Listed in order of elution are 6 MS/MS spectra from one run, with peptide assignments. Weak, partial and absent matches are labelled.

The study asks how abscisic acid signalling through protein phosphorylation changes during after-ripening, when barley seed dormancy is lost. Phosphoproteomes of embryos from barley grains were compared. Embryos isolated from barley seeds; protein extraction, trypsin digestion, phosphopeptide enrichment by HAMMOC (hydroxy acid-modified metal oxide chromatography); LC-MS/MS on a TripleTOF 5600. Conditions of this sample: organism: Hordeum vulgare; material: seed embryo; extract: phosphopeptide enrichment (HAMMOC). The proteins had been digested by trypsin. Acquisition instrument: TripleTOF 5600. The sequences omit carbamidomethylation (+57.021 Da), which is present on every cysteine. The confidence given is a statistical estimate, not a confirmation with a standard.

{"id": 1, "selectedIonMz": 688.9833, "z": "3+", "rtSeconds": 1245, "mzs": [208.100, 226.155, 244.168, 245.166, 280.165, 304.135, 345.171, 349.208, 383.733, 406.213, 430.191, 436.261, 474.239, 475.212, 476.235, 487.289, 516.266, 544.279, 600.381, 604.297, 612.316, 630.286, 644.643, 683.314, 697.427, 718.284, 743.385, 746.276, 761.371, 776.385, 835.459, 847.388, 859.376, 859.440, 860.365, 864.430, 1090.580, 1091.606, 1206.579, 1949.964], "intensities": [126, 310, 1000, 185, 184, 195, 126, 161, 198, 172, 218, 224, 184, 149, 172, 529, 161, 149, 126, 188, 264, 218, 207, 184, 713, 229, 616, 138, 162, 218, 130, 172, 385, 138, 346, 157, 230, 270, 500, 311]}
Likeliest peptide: LSSS(ph)PHGIPTGSS(ph)PIGSVPK [weak, 55%] / LS(ph)SSPHGIPTGSS(ph)PIGSVPK [very weak, 15%] / LSS(ph)SPHGIPTGSS(ph)PIGSVPK [very weak, 15%]
Positional isomers that this scan does not fully resolve.
Fragment assignments (first sequence): 244.168: y2; 697.427: y7; 487.289: y5; 1206.579: y12; 859.376: b8; 226.155: y2-H2O; 430.191: b8^2; 383.733: y8-H3PO4^2; 683.314: prec-NH3^3; 847.388: y8-NH3; 476.235: y9^2; 864.430: y8; 746.276: b7; 600.381: y6

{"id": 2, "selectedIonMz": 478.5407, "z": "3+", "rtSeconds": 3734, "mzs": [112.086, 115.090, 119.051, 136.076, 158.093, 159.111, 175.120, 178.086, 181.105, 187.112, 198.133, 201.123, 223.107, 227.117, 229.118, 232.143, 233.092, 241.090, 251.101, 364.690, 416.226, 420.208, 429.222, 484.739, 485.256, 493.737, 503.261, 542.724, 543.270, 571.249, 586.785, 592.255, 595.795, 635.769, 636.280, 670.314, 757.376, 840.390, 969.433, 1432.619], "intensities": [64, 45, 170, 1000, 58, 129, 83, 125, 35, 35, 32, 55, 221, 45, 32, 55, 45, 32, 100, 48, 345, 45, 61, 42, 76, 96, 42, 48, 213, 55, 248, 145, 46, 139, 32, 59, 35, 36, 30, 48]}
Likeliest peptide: YSVEESRS(ph)PSGR [weak, 50%] / YSVEES(ph)RSPSGR [weak, 45%]
Positional isomers that this scan does not fully resolve.
Fragment assignments (first sequence): 136.076: imm Y; 416.226: y4; 586.785: y11-H3PO4^2; 223.107: a2; 543.270: y10-H3PO4^2; 592.255: y10^2; 635.769: y11^2; 251.101: b2; 493.737: y9-H3PO4^2; 175.120: y1; 485.256: y5-H3PO4; 112.086: imm R-NH3; 429.222: y8-H3PO4^2; 158.093: y1-NH3; 201.123: internal-VE-CO; 232.143: y2; 542.724: y9^2; 364.690: y7-H3PO4^2; 233.092: b2-H2O; 229.118: internal-VE

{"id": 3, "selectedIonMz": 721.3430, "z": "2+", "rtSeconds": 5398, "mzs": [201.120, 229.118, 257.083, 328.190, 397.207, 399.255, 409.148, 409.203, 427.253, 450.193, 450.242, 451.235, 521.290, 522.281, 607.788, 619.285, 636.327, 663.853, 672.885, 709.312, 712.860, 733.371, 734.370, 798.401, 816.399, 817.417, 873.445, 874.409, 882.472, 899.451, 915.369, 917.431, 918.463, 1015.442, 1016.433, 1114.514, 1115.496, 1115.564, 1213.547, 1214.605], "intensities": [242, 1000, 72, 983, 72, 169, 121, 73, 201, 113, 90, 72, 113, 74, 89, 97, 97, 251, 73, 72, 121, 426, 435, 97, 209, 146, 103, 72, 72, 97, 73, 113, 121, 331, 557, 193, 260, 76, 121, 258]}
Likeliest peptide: VEVVTT(ph)PDATTTK [strong, 90%] / VEVVT(ph)TPDATTTK [very weak, 5%]
Positional isomers that this scan does not fully resolve.
Theoretical neutral mass: 1440.6749 Da
Residues the ladder does not order: V1-E2, T5-T6, A9-K13
Fragment assignments (first sequence): 229.118: b2; 328.190: b3; 733.371: y7; 1015.442: y9; 201.120: a2; 816.399: y8-H3PO4; 427.253: b4; 1114.514: y10; 1213.547: y11; 521.290: y5; 619.285: y6-NH3; 636.327: y6; 709.312: b6

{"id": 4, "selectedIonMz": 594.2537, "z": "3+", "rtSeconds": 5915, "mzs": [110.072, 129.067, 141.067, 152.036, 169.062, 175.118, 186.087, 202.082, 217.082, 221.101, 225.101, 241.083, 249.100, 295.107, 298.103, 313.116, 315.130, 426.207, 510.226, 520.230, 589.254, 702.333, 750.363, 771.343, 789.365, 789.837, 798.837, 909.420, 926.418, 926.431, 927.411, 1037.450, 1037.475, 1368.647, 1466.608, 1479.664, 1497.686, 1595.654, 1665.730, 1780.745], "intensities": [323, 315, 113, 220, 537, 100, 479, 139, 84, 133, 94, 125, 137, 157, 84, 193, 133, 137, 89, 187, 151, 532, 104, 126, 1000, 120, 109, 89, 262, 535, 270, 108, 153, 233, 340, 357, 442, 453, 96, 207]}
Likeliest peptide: GQESNLQHSLS(ph)CNAR [very strong, 99%]
Theoretical neutral mass: 1779.7360 Da
Residues the ladder does not order: G1-Q2, S4-S11, C12-A14
Fragment assignments: 789.365: y7-H3PO4; 169.062: b2-NH3; 926.431: y8-H3PO4; 702.333: y6-H3PO4; 186.087: b2; 1595.654: y13; 1497.686: y13-H3PO4; 1466.608: y12; 110.072: imm H; 1368.647: y12-H3PO4; 1780.745: prec; 520.230: y4; 589.254: y5-H3PO4; 202.082: internal-SN; 315.130: b3; 789.837: y13-NH3^2; 175.118: y1; 298.103: b3-NH3; 217.082: internal-ES

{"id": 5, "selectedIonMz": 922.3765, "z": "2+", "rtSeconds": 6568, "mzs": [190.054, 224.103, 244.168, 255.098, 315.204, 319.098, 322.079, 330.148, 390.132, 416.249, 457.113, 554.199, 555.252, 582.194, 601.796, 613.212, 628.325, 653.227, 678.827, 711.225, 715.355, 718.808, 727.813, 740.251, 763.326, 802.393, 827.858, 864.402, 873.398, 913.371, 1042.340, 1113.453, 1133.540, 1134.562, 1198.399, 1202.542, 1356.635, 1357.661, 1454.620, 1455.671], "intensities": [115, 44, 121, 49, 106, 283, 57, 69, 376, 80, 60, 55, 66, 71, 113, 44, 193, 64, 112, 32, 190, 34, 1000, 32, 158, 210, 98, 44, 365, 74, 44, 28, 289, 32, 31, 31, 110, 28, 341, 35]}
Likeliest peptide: (ac)-M(ox)EAPGS(ph)PYASSPDTAPK [very strong, 99%]
Theoretical neutral mass: 1842.7383 Da
Residues the ladder does not order: P4-S6, P7-A9, P12-D13, P16-K17
Fragment assignments: 727.813: y14^2; 390.132: b3; 873.398: prec-H3PO4^2; 1454.620: y14; 1133.540: y11; 319.098: b2; 802.393: y8; 628.325: y6; 715.355: y7; 763.326: y15^2; 244.168: y2; 190.054: b1; 601.796: y12-H3PO4^2; 678.827: y14-H3PO4^2; 1356.635: y14-H3PO4; 315.204: y3; 827.858: y16^2; 416.249: y4; 913.371: prec-H2O^2; 582.194: internal-PGS(ph)PY; 322.079: internal-PGS(ph); 255.098: b2-CH4SO; 1042.340: b9; 718.808: y14-H2O^2; 1198.399: b11-H2O

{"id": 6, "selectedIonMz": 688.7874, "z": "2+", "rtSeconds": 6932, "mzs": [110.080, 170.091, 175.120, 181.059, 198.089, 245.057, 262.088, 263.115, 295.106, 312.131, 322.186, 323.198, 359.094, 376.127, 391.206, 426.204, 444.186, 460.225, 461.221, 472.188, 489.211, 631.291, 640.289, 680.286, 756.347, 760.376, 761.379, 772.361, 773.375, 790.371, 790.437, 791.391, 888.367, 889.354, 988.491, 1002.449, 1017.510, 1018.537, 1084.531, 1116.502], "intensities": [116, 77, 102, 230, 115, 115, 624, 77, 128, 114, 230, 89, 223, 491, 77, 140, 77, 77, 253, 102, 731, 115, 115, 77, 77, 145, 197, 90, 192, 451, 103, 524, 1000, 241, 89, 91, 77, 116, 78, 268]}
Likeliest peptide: NM(ox)NLPNTSS(ph)FR [moderate, 80%] / NM(ox)NLPNTS(ph)SFR [very weak, 10%] / NM(ox)NLPNT(ph)SSFR [very weak, 5%]
Positional isomers that this scan does not fully resolve.
Fragment assignments (first sequence): 888.367: y7; 489.211: b4; 262.088: b2; 376.127: b3; 790.371: y7-H3PO4; 461.221: a4; 322.186: y2; 198.089: b2-CH4SO; 245.057: b2-NH3; 312.131: b3-CH4SO; 175.120: y1; 472.188: b4-NH3; 391.206: y3-H3PO4; 680.286: prec-NH3^2; 1017.510: y9-H3PO4